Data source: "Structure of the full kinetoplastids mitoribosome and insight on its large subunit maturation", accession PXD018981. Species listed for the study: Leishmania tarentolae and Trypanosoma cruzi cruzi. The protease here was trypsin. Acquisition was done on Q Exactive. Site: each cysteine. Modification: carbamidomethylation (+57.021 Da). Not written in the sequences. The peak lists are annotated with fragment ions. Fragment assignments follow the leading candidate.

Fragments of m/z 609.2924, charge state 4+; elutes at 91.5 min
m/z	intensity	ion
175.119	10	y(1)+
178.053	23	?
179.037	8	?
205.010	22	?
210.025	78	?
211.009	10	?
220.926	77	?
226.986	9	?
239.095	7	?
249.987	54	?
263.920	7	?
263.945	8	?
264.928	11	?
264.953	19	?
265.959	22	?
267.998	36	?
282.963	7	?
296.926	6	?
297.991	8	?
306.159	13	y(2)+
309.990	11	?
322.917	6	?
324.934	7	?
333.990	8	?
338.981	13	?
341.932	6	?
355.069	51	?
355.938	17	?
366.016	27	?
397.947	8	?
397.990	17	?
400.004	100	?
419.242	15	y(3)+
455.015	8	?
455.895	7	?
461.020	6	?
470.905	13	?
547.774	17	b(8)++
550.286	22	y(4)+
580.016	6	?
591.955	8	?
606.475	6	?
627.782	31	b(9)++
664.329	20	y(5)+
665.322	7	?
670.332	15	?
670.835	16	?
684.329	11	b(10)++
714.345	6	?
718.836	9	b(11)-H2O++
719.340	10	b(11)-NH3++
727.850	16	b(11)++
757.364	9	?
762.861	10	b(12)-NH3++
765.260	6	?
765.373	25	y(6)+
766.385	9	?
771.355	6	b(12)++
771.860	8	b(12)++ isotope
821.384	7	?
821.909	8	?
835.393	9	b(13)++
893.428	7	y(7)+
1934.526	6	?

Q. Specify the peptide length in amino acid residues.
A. Its length is 19 residues.

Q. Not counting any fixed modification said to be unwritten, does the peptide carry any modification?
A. None.

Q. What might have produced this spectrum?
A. RYTYPRQECLSSQTNMLMR (very strong)

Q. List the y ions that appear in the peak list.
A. y1, y2, y3, y4, y5, y6 and y7.